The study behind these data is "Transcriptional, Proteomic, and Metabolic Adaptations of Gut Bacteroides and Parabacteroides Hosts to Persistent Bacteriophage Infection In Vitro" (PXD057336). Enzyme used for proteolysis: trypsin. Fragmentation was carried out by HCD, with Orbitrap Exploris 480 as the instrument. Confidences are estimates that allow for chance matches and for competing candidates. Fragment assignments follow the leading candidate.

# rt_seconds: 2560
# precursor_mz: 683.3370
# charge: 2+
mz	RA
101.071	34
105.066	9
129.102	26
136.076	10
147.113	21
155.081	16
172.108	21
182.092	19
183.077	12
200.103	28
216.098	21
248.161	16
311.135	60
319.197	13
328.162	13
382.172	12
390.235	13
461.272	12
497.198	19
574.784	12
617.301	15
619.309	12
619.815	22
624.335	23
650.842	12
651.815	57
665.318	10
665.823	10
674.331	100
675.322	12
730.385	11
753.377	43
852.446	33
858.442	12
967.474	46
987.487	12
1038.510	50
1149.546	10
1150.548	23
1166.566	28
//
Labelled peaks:
101.071 a1
129.102 y1-H2O
136.076 imm. Y
147.113 y1
172.108 a2
182.092 b2-H2O
183.077 b2-NH3
200.103 b2
248.161 y2
311.135 b3-NH3
319.197 y3
328.162 b3
382.172 b4-NH3
390.235 y4
461.272 y5
497.198 b5-NH3
574.784 y11-H2O^2+
619.309 y12^2+
624.335 y6
674.331 prec-H2O^2+
753.377 y7
852.446 y8
967.474 y9
1038.510 y10
1149.546 y11-NH3
1166.566 y11
Sequence: QAQADVEYAAATK
Assignment confidence: 99%
PTMs: none | Formula: C58H92N16O22 | Calculated monoisotopic mass: 1364.6572 Da | Matched intensity: 74% | Cleavages seen: 12 of 12 | Order taken from the database: none